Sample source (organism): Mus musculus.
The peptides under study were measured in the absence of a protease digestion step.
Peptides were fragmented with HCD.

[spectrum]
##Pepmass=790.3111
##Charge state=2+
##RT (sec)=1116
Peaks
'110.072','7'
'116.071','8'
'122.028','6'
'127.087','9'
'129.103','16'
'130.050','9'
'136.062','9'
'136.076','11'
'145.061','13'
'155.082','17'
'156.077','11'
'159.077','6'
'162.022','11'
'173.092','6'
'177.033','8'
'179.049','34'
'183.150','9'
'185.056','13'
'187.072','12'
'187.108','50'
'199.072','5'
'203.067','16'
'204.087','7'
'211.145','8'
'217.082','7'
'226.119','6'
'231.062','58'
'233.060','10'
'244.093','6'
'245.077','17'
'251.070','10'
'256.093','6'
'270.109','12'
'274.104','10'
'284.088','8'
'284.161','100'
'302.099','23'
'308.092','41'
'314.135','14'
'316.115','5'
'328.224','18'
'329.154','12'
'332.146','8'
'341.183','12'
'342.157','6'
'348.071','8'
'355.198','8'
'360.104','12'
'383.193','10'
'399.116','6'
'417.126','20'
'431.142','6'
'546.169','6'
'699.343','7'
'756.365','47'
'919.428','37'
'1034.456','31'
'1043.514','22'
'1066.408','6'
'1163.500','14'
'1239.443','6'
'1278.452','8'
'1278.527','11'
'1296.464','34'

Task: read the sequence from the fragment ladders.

Given a precursor m/z of 790.3111 and a charge of 2+, the neutral mass equals 1578.608 Da.

y series, C-terminal residue first, counted from water plus a proton (19.018):
y2 187.108: +168.090 = maybe A + P; order not shown
y3 284.161: +97.053 = P
y4 341.183: +57.022 = G
y? 699.343: +358.160 = a gap, left open
y? 756.365: +57.022 = G
y? 919.428: +163.063 = Y
y? 1034.456: +115.028 = D
y? 1163.500: +129.044 = E
y? 1278.527: +115.027 = D
Subtract the last y ion from the whole peptide (MH+): 301.09 = maybe D + W; order not shown

b ladder as read from the N-terminus, with a proton (1.007) as the base:
b2 231.062: +230.055 = perhaps D + D
b3 302.099: +71.037 = A
b4 417.126: +115.027 = D
b5 546.169: +129.043 = E
b? 1239.443: +693.274 = a gap, left open
b? 1296.464: +57.021 = G
The gap from the last b ion to the whole peptide (MH+, less water) is 265.14, which corresponds to maybe H + K; order not shown

The steps fix [230.055 Da]ADEDYG[358.160 Da]GP[168.090 Da], where a mass stands for residues that they leave open.

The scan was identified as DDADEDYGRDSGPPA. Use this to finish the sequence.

DD weighs 230.054, for the gap of 230.055.
RDS weighs 358.160, for the gap of 358.160.
PA weighs 168.090, for the gap of 168.090.
Whole peptide: calculated 1578.607 Da, measured 1578.608.

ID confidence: 99%
Annotation:
- y2, 187.108
- y3, 284.161
- y4, 341.183
- y7, 699.343
- y8, 756.365
- y9, 919.428
- y10, 1034.456
- y11, 1163.500
- y12, 1278.527
- b2, 231.062
- b3, 302.099
- b4, 417.126
- b5, 546.169
- b11, 1239.443
- b12, 1296.464
- b3-H2O, 284.088
- b4-H2O, 399.116
- b12-H2O, 1278.452
- a2, 203.067
- a3, 274.104
- GP-CO internal, 127.087
- SG internal, 145.061
- GP internal, 155.082
- DA-CO internal, 159.077
- DA internal, 187.072
- DE-CO internal, 217.082
- DE internal, 245.077
- ADE internal, 316.115
- DED internal, 360.104
- DADE internal, 431.142
- immonium Y, 136.076